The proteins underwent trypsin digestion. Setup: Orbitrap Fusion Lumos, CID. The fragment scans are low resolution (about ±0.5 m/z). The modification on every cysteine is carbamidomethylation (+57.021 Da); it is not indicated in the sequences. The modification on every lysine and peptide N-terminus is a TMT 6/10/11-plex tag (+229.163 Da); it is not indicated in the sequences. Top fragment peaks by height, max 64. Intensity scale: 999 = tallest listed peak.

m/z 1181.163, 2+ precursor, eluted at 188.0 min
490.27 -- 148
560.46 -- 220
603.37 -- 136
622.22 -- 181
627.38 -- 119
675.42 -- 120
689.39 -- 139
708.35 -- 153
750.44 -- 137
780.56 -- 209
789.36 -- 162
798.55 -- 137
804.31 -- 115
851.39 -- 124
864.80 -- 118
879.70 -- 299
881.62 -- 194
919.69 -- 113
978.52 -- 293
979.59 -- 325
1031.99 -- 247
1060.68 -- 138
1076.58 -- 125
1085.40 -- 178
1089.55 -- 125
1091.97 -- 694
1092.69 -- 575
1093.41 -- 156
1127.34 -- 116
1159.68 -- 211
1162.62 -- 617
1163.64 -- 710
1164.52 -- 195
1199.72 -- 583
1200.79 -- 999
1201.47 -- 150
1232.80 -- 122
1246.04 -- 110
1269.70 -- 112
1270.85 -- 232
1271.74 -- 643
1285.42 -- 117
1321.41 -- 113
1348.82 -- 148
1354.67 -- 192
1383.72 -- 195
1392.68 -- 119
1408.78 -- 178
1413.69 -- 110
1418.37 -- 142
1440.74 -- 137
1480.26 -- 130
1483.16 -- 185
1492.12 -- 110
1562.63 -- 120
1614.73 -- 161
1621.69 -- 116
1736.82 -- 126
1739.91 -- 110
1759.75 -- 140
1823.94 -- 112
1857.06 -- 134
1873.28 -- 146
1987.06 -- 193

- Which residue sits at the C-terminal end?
  Lysine, i.e. K.

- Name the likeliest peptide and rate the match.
  1. EMIFEVLAPLAENDAIK (confident, 99%)

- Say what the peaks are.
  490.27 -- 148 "b2"
560.46 -- 220 "y3"
603.37 -- 136 "b3"
622.22 -- 181 "?"
627.38 -- 119 "?"
675.42 -- 120 "y4"
689.39 -- 139 "?"
708.35 -- 153 "?"
750.44 -- 137 "b4"
780.56 -- 209 "?"
789.36 -- 162 "y5"
798.55 -- 137 "?"
804.31 -- 115 "?"
851.39 -- 124 "a5"
864.80 -- 118 "?"
879.70 -- 299 "?"
881.62 -- 194 "?"
919.69 -- 113 "?"
978.52 -- 293 "b6"
979.59 -- 325 "?"
1031.99 -- 247 "?"
1060.68 -- 138 "?"
1076.58 -- 125 "?"
1085.40 -- 178 "?"
1089.55 -- 125 "?"
1091.97 -- 694 "b7"
1092.69 -- 575 "?"
1093.41 -- 156 "?"
1127.34 -- 116 "?"
1159.68 -- 211 "?"
1162.62 -- 617 "b8"
1163.64 -- 710 "?"
1164.52 -- 195 "?"
1199.72 -- 583 "y9"
1200.79 -- 999 "?"
1201.47 -- 150 "?"
1232.80 -- 122 "?"
1246.04 -- 110 "?"
1269.70 -- 112 "?"
1270.85 -- 232 "y10"
1271.74 -- 643 "?"
1285.42 -- 117 "?"
1321.41 -- 113 "?"
1348.82 -- 148 "?"
1354.67 -- 192 "b10-H2O"
1383.72 -- 195 "y11"
1392.68 -- 119 "?"
1408.78 -- 178 "?"
1413.69 -- 110 "?"
1418.37 -- 142 "?"
1440.74 -- 137 "?"
1480.26 -- 130 "?"
1483.16 -- 185 "y12"
1492.12 -- 110 "?"
1562.63 -- 120 "?"
1614.73 -- 161 "?"
1621.69 -- 116 "?"
1736.82 -- 126 "?"
1739.91 -- 110 "?"
1759.75 -- 140 "?"
1823.94 -- 112 "?"
1857.06 -- 134 "?"
1873.28 -- 146 "?"
1987.06 -- 193 "?"

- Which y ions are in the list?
  y3, y4, y5, y9, y10, y11 and y12.

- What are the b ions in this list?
  b2, b3, b4, b6, b7 and b8.

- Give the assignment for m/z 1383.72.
  The peak at m/z 1383.72 is the ion y11, which here means the last 11 residues (LAPLAENDAIK), charge 1+.

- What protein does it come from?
  Rap1 GTPase-GDP dissociation stimulator 1 (RAP1GDS1, P52306), residues 242 to 258.